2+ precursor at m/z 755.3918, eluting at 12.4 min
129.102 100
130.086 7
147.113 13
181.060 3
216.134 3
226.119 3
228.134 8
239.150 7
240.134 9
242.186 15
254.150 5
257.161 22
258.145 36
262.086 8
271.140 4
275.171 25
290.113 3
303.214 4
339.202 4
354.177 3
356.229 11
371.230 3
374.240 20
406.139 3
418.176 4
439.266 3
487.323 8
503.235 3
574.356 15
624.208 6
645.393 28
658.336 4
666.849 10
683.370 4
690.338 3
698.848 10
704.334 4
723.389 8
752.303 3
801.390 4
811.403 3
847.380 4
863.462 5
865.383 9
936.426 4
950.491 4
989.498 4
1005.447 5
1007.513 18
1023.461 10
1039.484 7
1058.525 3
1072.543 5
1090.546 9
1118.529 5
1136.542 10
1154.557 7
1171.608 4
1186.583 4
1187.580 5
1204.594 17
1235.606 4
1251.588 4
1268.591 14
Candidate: IKNM(+15.99)GSW(+31.99)ASLVQK
Reliability: 0.90
Modifications: oxidation on M4 and dioxidation on W7
Formula: C65H108N18O21S
Theoretical neutral mass: 1508.7657 Da
Explained intensity: 84%
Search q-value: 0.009
Taxon: Homo sapiens
Precursor neutral mass: 1508.769 Da
Order not shown by the fragments: none
Annotated peaks: 147.11 is y1; 275.17 is y2; 374.24 is y3; 487.32 is y4; 574.36 is y5; 645.39 is y6; 863.46 is y7; 950.49 is y8; 1007.51 is y9; 1154.56 is y10; 1268.59 is y11; 698.85 is y12(2+); 242.19 is b2; 356.23 is b3; 865.38 is b7; 936.43 is b8; 1023.46 is b9; 1136.54 is b10; 1235.61 is b11; 129.10 is y1-H2O; 130.09 is y1-NH3; 257.16 is y2-H2O; 258.15 is y2-NH3; 989.50 is y9-H2O; 1090.55 is y10-CH4SO; 1204.59 is y11-CH4SO; 666.85 is y12-CH4SO(2+); 690.34 is y12-NH3(2+); 339.20 is b3-NH3; 439.27 is b4-CH4SO; 801.39 is b7-CH4SO; 847.38 is b7-H2O; 1005.45 is b9-H2O; 1072.54 is b10-CH4SO; 1118.53 is b10-H2O; 1171.61 is b11-CH4SO; 723.39 is p-CH4SO(2+); 228.13 is VQ internal; 262.09 is NM(+15.99) internal; 290.11 is W(+31.99)A internal; 371.23 is ASLV internal; 406.14 is NM(+15.99)GS internal

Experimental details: The origin of the sample is Homo sapiens. Myc-BRD4 immunoprecipitated from transfected HEK293T, SDS-PAGE band excised, in-gel trypsin digestion; nanoLC C18 (50 cm) 180 min gradient on Orbitrap Fusion Lumos, DDA with alternating HCD/ETD. Sample conditions: strain: HEK293T; material: Myc-BRD4 immunoprecipitate gel band; genotype: overexpression of Myc-BRD4. The peptides result from digestion with trypsin. Acquisition details: instrument Orbitrap Fusion Lumos, fragmentation HCD.